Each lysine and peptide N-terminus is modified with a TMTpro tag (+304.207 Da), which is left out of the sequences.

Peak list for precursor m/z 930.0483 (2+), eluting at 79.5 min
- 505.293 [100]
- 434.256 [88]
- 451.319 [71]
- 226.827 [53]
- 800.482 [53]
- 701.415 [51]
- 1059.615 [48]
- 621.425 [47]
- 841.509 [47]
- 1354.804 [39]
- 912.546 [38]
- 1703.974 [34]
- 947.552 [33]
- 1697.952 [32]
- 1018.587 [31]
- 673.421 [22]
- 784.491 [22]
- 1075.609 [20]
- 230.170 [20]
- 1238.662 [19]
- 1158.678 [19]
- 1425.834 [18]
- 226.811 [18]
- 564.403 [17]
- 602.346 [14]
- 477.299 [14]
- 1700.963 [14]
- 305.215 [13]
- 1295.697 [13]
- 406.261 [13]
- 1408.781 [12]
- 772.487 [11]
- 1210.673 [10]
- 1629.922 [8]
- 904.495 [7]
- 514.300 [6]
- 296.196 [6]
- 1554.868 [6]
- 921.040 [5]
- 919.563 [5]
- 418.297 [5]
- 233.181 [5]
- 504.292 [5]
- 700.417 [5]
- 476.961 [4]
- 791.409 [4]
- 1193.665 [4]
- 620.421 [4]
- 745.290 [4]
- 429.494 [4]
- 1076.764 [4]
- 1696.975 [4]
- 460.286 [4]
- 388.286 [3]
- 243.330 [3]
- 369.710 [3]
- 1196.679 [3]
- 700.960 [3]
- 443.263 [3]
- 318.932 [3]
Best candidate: EAPVVFAGYGIK
Match confidence: 99%
Calculated monoisotopic mass: 1858.0850 Da
Mass error: -1.6 ppm
Bond coverage: 11 of 11
Source protein: Component of the Tol biopolymer transport system (Bd2053, Q6MLF8)
Residues: 493-504
Organism: Bdellovibrio bacteriovorus
Measured neutral mass: 1858.082 Da
Order not shown by the fragments: none
Fragment matches:
- 505.293: b2
- 434.256: b1
- 451.319: y1
- 800.482: b5
- 701.415: b4
- 1059.615: y7
- 621.425: y3
- 841.509: y5
- 1354.804: y10
- 912.546: y6
- 947.552: b6
- 1018.587: b7
- 673.421: a4
- 784.491: y4
- 1075.609: b8
- 1238.662: b9
- 1158.678: y8
- 1425.834: y11
- 564.403: y2
- 602.346: b3
- 477.299: a2
- 305.215: tag ion
- 1295.697: b10
- 406.261: a1
- 1408.781: b11
- 772.487: a5
- 1210.673: a9
- 514.300: int PVVFA
- 296.196: int PVV
- 921.040: p-H2O^2+
- 443.263: int PVVF

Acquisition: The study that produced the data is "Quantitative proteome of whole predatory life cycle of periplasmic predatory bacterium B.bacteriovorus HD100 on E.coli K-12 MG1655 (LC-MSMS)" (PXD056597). The sample was sourced from Bdellovibrio bacteriovorus HD100. The sample: strain: HD100 and K-12 MG1655; material: cell pellet; genotype: wild type; medium: Ca/HEPES buffer. Cleaved with trypsin. The data come from Orbitrap Fusion Lumos.